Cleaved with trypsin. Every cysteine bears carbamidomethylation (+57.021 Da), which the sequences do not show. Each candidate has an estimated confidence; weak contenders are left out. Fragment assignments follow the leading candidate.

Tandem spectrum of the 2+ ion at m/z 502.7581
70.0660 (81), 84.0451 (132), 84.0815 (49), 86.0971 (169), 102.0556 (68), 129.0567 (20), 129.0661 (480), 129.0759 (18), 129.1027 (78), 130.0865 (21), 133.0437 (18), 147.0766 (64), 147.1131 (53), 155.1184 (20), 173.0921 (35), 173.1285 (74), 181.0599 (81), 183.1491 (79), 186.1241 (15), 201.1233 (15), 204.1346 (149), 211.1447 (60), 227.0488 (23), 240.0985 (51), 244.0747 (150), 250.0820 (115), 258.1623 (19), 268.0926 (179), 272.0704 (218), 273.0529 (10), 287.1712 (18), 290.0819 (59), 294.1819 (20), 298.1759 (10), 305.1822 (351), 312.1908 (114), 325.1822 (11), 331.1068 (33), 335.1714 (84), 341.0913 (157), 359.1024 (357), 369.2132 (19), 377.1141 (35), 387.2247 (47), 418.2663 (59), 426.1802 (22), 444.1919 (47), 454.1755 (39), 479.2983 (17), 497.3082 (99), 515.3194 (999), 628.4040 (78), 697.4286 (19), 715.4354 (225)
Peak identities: 70.0660 P immonium | 84.0451 E-H2O immonium | 84.0815 K-NH3 immonium | 86.0971 L/I immonium | 102.0556 a1 | 129.1027 y1-H2O | 130.0865 y1-NH3 | 133.0437 C(cam) immonium | 147.1131 y1 | 183.1491 internal LP-CO | 186.1241 y2-H2O | 201.1233 y4-NH3++ | 204.1346 y2 | 211.1447 internal LP | 258.1623 y5++ | 272.0704 b2-H2O | 287.1712 y3-H2O | 290.0819 b2 | 294.1819 internal PLT-H2O | 298.1759 internal SLP | 305.1822 y3 | 312.1908 internal PLT | 359.1024 b3-H2O | 369.2132 internal PLTG | 377.1141 b3 | 418.2663 y4 | 497.3082 y5-H2O | 515.3194 y5 | 628.4040 y6 | 697.4286 y7-H2O | 715.4354 y7
Likeliest peptide: ECSLPLTGK - firm
Chemical formula: C42H73N11O15S; Mass error: +0.8 ppm; Intensity explained: 67%; Backbone bonds with an ion: 7 of 8; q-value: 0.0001; Source protein: Succinyl-CoA:3-ketoacid coenzyme A transferase subunit B (scoB, P56007); Organism: Helicobacter pylori; Measured neutral mass: 1003.502 Da; Stretches of unproven order: E1-C2